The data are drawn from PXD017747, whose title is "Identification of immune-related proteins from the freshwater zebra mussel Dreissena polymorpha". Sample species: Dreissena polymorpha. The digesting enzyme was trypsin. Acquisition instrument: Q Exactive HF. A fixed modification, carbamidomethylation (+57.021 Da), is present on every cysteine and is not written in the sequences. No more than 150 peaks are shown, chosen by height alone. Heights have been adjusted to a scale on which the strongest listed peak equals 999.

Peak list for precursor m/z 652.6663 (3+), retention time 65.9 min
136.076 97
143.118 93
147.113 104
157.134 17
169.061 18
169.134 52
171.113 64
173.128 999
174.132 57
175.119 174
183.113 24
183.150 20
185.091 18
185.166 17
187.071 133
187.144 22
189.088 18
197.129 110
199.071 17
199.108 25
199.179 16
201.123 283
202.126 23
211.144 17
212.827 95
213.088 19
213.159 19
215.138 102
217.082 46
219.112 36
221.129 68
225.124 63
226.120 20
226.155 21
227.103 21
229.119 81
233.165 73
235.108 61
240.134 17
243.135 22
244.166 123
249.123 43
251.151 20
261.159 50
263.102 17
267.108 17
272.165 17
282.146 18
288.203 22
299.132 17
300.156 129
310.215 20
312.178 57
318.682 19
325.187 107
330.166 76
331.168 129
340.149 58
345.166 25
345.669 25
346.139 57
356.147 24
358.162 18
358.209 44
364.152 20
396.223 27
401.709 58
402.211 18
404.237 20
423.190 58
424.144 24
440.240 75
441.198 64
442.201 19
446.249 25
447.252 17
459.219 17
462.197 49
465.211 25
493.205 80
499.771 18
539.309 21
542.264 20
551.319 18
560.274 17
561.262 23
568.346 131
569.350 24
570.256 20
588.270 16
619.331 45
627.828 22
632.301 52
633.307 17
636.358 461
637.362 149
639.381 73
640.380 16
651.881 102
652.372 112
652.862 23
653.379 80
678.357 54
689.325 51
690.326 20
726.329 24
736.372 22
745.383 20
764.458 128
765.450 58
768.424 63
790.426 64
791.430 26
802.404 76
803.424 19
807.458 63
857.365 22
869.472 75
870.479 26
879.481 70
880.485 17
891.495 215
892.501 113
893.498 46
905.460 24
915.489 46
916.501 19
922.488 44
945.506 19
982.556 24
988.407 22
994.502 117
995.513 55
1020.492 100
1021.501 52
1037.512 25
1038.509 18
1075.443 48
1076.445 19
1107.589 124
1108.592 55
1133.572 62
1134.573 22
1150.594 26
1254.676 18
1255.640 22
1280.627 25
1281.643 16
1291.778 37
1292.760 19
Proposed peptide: TVELDTFLDDK(carb)PVQHR, probability 80%; else something else, probability 20%
Measured neutral mass: 1954.977 Da
Marked peaks: 175.119 [y1] | 312.178 [y2] | 440.240 [y3] | 539.309 [y4] | 636.358 [y5] | 318.682 [y5 2+] | 807.458 [y6] | 404.237 [y6 2+] | 922.488 [y7] | 1037.512 [y8] | 1150.594 [y9] | 201.123 [b2] | 330.166 [b3] | 619.331 [y5-NH3] | 790.426 [y6-NH3] | 905.460 [y7-NH3] | 1020.492 [y8-NH3] | 1133.572 [y9-NH3] | 183.113 [b2-H2O] | 173.128 [a2] | 325.187 [internal PVQ] | 340.149 [internal ELD-H2O] | 346.139 [internal DTF-H2O] | 358.162 [internal ELD] | 364.152 [internal DTF] | 174.132 [a2 13C] | 202.126 [b2 13C] | 637.362 [y5 13C] | 791.430 [y6-NH3 13C] | 1021.501 [y8-NH3 13C] | 1038.509 [y8 13C] | 1134.573 [y9-NH3 13C]